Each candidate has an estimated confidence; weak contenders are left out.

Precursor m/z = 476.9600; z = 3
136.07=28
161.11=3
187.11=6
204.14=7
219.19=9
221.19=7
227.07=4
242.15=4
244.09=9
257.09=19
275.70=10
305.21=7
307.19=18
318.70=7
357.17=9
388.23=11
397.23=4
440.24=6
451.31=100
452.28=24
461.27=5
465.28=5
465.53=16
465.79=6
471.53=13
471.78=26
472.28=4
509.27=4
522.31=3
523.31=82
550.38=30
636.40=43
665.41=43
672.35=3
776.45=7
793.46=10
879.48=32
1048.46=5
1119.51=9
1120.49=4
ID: [iTRAQ8plex]-FALQDVK[iTRAQ8plex]
Chance of being right: 99%
Chemical formula: C52[13C]14H109N15[15N]2O17
Calculated mass: 1427.8598 Da
Explained intensity: 65%
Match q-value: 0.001
Protein match: Uncharacterized protein (PTTT1_LOCUS17549, A0A8J9X3T6)
Protein positions: 281-287
Species: Phaeodactylum tricornutum
Neutral mass: 1427.858 Da
Order not shown by the fragments: none
Ions assigned:
y1 +K[iTRAQ8plex]: 451.31
y2 +V: 550.38
y2++: 275.70
y3 +D: 665.41
y4 +Q: 793.46
y4++: 397.23
b1 +[iTRAQ8plex]-F: 452.28
b2 +A: 523.31
b3 +L: 636.40
b5 +QD: 879.48
y4-H2O++: 388.23
internal LQ: 242.15
internal QD: 244.09
internal LQD: 357.17
cleaved tag: 305.21

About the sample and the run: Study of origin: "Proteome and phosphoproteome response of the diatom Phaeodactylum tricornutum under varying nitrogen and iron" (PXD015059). Sample species: Phaeodactylum tricornutum. Conditions of this sample: material: cells. Digest: trypsin. The instrument used was LTQ Orbitrap Velos.